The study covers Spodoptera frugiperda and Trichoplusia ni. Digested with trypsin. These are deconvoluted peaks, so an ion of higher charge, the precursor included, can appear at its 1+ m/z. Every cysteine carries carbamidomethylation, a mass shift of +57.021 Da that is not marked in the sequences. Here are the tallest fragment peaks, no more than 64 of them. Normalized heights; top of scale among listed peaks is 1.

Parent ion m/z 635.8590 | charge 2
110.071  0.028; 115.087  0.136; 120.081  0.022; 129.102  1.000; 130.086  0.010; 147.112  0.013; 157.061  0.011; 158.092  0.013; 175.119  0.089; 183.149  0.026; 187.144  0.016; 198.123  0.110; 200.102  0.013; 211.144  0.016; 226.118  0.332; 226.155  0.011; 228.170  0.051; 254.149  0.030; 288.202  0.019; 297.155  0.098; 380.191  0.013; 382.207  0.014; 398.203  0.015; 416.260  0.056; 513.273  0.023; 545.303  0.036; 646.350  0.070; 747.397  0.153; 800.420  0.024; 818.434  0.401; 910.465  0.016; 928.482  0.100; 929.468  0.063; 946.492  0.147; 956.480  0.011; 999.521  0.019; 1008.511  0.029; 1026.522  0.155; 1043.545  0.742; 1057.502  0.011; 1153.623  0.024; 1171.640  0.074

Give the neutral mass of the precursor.
1269.703 Da; that is (m/z − 1.00728) times 2.

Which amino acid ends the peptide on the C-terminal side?
Arginine (R)

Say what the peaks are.
175.119 y1, 288.202 y2, 416.260 y3, 545.303 y4, 646.350 y5, 747.397 y6, 818.434 y7, 946.492 y8, 1043.545 y9, 1171.640 y10, 228.170 b2, 158.092 y1-NH3, 800.420 y7-H2O, 928.482 y8-H2O, 929.468 y8-NH3, 1026.522 y9-NH3, 513.273 y9-H2O++, 1153.623 y10-H2O, 211.144 b2-NH3, 254.149 b5-NH3++, 198.123 int(PQ-CO), 200.102 int(QA), 226.118 int(PQ), 226.155 int(KP), 297.155 int(PQA), 398.203 int(PQAT)

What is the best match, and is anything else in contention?
1. VKPQATTEQLR: 0.99

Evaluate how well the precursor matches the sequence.
Theoretical m/z 635.8593; mass error -0.5 ppm.